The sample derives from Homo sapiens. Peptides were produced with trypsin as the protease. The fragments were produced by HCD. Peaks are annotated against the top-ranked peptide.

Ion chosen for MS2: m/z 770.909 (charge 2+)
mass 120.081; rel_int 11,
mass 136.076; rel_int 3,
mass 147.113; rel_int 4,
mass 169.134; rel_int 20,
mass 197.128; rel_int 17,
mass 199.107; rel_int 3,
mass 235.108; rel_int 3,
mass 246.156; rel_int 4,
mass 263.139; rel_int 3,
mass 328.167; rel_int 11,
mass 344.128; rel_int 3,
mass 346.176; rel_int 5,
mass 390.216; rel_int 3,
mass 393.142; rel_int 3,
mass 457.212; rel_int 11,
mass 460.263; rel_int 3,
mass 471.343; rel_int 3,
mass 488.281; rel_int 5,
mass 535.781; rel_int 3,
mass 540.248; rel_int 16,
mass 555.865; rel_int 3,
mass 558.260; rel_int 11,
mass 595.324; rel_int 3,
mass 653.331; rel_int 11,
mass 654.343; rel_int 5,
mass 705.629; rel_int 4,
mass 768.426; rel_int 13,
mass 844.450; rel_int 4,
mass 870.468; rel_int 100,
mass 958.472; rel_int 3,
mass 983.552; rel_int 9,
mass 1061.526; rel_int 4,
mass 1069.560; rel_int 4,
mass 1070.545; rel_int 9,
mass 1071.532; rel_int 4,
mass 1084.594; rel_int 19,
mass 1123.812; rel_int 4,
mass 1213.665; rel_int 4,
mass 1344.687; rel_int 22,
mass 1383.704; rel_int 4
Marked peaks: y2 +AR = 246.156, y4 +LQ(deam) = 488.281, y8 = 870.468, y9 +I = 983.552, y10 +T = 1084.594, y12 +ME = 1344.687, b2 +PV = 197.128, b3 +M = 328.167, b4 +E = 457.212, b5 +T = 558.260, b5-H2O = 540.248, b6-H2O = 653.331, a2 = 169.134
Suggested sequence: PVMETIPLGDLQ(deam)AR [99%]
Elemental formula: C67H113N17O22S
Theoretical neutral mass: 1539.7967 Da
Bond coverage: 7 of 13
Measured neutral mass: 1539.803 Da
Stretches of unproven order: P1-V2, P7-D10, L11-Q12, A13-R14